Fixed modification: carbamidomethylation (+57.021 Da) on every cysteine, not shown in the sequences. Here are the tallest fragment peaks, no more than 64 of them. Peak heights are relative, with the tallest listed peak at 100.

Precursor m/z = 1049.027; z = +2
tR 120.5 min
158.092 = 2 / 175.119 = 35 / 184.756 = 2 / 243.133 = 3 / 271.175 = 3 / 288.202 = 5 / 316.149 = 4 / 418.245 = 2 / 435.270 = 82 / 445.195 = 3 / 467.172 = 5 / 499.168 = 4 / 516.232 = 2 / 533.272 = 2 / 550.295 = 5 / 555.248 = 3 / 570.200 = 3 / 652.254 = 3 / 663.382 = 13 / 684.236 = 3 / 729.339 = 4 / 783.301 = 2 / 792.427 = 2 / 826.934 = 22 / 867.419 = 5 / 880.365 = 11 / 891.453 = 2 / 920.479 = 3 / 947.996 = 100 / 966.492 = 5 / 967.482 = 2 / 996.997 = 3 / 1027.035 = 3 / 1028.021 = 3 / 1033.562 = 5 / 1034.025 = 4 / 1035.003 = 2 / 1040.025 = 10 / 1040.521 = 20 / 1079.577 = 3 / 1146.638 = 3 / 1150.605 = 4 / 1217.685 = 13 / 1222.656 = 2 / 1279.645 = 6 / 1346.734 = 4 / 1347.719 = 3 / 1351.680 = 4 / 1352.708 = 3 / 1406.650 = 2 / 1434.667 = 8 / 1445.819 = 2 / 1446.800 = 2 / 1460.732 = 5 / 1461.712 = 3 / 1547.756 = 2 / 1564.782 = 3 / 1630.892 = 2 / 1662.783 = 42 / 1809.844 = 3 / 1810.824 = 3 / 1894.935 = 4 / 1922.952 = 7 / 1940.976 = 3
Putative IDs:
1) SDLEANVEALIQEIDFLR with a sodium ion in place of a proton (+21.982 Da); the site is not settled - probable
Neutral mass: 2096.039 Da
Fragment ions:
y1-NH3	158.092
y1	175.119
int EI	243.133
y2-NH3	271.175
y2	288.202
b3	316.149
y3-NH3	418.245
y3	435.270
b4	467.172
y4-NH3	533.272
y4	550.295
b6	652.254
y5	663.382
y6	792.427
b8	880.365
y15^2	891.453
y7	920.479
y16^2	947.996
y17-NH3^2	996.997
y8	1033.562
precursor-H2O^2	1040.025
precursor-NH3^2	1040.521
y9	1146.638
y10	1217.685
y11	1346.734
b13	1434.667
b14	1547.756
y14	1630.892
b15	1662.783
b16	1809.844
a17	1894.935
b17	1922.952

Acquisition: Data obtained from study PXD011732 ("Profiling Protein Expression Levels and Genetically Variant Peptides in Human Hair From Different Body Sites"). Species: Homo sapiens. Protease for the digest: trypsin. Note that the data were acquired on Q Exactive with HCD fragmentation.